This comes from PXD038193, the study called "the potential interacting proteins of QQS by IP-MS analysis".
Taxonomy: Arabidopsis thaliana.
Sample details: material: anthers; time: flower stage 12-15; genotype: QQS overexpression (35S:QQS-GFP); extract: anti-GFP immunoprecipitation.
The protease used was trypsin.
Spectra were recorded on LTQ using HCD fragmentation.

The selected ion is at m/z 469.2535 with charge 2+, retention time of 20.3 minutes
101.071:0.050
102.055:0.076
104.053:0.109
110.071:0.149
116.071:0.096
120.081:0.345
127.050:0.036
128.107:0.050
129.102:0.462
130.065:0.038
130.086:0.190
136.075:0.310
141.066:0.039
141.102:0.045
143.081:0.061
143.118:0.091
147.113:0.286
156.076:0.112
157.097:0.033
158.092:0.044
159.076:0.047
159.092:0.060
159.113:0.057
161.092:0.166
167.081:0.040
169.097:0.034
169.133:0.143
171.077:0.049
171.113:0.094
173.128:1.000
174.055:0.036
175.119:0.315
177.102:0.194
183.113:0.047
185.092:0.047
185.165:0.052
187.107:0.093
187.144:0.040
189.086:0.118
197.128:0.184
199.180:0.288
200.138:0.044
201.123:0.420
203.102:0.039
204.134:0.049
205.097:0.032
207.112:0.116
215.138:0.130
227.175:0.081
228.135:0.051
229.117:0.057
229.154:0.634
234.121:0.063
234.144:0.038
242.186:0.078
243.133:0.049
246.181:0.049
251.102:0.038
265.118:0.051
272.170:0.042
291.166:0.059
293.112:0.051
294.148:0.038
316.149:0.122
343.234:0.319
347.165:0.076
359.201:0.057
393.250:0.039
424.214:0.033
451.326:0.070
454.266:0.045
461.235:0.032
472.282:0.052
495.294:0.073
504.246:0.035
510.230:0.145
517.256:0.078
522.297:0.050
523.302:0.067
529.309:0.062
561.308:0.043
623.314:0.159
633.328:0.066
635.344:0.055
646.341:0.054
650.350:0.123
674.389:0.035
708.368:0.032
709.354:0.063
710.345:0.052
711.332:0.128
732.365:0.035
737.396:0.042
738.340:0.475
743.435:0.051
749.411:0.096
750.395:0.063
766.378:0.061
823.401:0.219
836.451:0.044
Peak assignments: y1 +K = 147.113, y2 +V = 246.181, y3 +F = 393.250, y4 +E = 522.297, y5 +Q = 650.350, y7 +SV = 836.451, b2 +TS = 189.086, y1-H2O = 129.102, y1-NH3 = 130.086, y2-NH3 = 229.154, y5-NH3 = 633.328, b2-H2O = 171.077, a2 = 161.092, internal VQEF = 504.246, imm(Q) = 101.071, imm(E) = 102.055, imm(F) = 120.081
Peptide candidates: {"TSVQEFVK": "99%"}
Modifications: none
Monoisotopic mass: 936.4916 Da
Mass error: +0.9 ppm
Matched intensity: 25%
Bonds covered: 7 of 7
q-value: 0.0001
Neutral mass: 936.492 Da
Order not fixed by the main ion series: none